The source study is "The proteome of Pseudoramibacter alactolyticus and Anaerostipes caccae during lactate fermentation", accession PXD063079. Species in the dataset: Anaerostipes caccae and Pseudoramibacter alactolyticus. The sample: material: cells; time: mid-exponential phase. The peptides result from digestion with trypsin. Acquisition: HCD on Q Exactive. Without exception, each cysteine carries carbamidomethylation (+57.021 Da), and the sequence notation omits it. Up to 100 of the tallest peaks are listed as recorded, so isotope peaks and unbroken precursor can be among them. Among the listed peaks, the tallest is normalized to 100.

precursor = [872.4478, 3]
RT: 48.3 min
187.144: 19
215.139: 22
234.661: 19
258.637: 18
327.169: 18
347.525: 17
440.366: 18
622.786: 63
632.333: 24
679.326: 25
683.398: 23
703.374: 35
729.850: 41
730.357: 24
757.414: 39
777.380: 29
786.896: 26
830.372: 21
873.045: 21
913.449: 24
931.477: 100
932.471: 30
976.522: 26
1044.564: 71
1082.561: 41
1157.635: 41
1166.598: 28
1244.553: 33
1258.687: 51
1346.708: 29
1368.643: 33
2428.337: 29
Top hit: KLREETPDCDITLIDLADEAAVK
Match confidence: strong, 90%
Monoisotopic mass: 2614.3160 Da
Precursor error: +2.1 ppm
Protein match: Shikimate dehydrogenase (NADP(+)) (aroE, B0ME96)
Measured neutral mass: 2614.322 Da
Order taken from the database: K1-T6, P7-D10, D15-L16, D18-K23
Peak labels: 931.48 -> y_9+, 1044.56 -> y_10+, 622.79 -> b_10++, 1258.69 -> y_12+, 729.85 -> b_12++, 1157.64 -> y_11+, 757.41 -> b_6+, 703.37 -> y_7+, 1244.55 -> b_10+, 777.38 -> b_13-H2O++, 679.33 -> b_11++, 632.33 -> y_6+, 913.45 -> y_9-H2O+, 730.36 -> b_12++ iso1, 215.14 -> internal IT, 187.14 -> internal IT-CO